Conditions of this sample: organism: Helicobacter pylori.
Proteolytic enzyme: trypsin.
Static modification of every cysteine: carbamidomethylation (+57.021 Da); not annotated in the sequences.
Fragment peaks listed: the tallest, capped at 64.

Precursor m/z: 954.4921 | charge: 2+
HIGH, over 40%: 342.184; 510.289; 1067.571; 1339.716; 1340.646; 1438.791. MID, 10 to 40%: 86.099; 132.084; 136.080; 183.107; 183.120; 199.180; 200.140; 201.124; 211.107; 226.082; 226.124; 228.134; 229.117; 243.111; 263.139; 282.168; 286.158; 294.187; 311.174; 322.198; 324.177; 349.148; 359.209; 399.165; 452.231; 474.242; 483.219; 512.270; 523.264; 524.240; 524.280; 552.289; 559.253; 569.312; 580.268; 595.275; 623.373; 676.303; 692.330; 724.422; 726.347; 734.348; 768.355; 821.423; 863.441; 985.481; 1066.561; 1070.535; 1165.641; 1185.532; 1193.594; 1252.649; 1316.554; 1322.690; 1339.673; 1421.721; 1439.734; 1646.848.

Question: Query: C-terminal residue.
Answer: Lysine, symbol K.

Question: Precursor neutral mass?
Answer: Neutral mass: 1906.970 Da; formula: (m/z − 1.00728) × 2.

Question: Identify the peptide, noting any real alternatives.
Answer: NLNQVSSVINDTISYLK - 99%

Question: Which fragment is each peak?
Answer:
L/I immonium 86.099
a(2) 200.140
b(2)-NH3 211.107
b(2) 228.134
b(4)-H2O 452.231
y(4) 510.289
b(5) 569.312
y(5) 623.373
y(6) 724.422
b(7)-NH3 726.347
y(9) 1066.561
y(10) 1165.641
y(12)-NH3 1322.690
y(12) 1339.716
y(13) 1438.791